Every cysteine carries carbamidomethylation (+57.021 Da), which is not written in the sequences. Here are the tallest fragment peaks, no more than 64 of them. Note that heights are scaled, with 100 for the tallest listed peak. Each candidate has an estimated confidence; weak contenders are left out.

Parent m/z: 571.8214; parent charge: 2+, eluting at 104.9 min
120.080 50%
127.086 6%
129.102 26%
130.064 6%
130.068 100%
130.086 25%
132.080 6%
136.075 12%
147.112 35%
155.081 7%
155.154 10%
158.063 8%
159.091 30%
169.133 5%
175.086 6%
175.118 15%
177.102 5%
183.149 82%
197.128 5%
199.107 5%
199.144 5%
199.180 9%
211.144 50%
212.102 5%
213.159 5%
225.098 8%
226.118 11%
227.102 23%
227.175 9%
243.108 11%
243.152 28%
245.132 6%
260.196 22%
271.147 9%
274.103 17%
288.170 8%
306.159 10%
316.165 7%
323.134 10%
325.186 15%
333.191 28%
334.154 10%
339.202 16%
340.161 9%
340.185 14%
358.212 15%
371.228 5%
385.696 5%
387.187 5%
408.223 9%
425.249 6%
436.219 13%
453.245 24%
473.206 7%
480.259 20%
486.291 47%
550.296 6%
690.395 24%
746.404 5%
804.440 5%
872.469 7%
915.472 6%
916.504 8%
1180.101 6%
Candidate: (+26)-LAQNPLFWK (0.85)
Mods: an acetaldehyde adduct on the N-terminus | Theoretical neutral mass: 1141.6284 Da | Explained intensity: 52% | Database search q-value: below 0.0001 | From protein: Protein Hikeshi (HIKESHI, Q53FT3) | Protein positions: 188-196 | Residues whose order the peaks leave open: L1-A2
Annotated peaks: 147.11 [y1]; 333.19 [y2]; 480.26 [y3]; 690.40 [y5]; 804.44 [y6]; 211.14 [b2]; 339.20 [b3]; 453.25 [b4]; 550.30 [b5]; 129.10 [y1-H2O]; 130.09 [y1-NH3]; 316.17 [y2-NH3]; 915.47 [y7-NH3]; 436.22 [b4-NH3]; 183.15 [a2]; 425.25 [a4]; 212.10 [internal NP]; 243.11 [internal QN]; 306.16 [internal FW-CO]; 325.19 [internal NPL]; 334.15 [internal FW]; 340.16 [internal QNP]; 358.21 [internal PLF]; 120.08 [immonium F]; 159.09 [immonium W]

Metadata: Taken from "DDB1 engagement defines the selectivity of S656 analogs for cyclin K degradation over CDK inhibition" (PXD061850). The specimen is from Homo sapiens. Digestion of the proteins employed trypsin. The fragmentation method was HCD, and the measurements were made on Q Exactive HF.